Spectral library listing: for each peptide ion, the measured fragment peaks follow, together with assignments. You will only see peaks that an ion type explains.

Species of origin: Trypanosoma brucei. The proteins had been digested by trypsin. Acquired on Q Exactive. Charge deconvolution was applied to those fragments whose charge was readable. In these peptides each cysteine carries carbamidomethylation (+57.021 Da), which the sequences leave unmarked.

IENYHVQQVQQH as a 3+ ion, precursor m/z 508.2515
110.072;100 (immonium H)
156.077;90 (y1)
215.139;65 (a2)
1003.510;32 (y8)
866.446;26 (y7)
1409.654;26 (y11)
1391.640;25 (y11-18)
267.108;23 (y2-17)
101.071;22 (immonium Q)
750.357;21 (y6-17)
243.133;18 (b2)
415.172;18 (NYH internal)
1280.618;17 (y10)
244.093;16 (EN internal)
395.166;16 (y3-17)
136.076;15 (immonium Y)
544.215;14 (ENYH internal)
767.383;14 (y6)
102.056;13 (immonium E)
339.167;13 (b3-18)
356.193;13 (VQQ internal)
Est. probability: 0.99

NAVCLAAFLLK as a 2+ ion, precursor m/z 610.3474
120.081;100 (immonium F)
935.541;72 (y8)
158.093;70 (a2)
186.088;65 (b2)
285.157;44 (b3)
199.181;39 (LL-28 internal)
129.103;35 (y1-18)
775.516;31 (y7)
662.426;31 (y6)
147.113;27 (y1)
1034.608;18 (y9)
227.176;17 (LL internal)
373.282;14 (y3)
403.233;14 (LAAF internal)
130.087;13 (y1-17)
260.197;13 (y2)
591.386;12 (y5)
268.130;12 (b3-17)
520.353;12 (y4)
260.107;11 (VC internal)
Est. probability: 0.99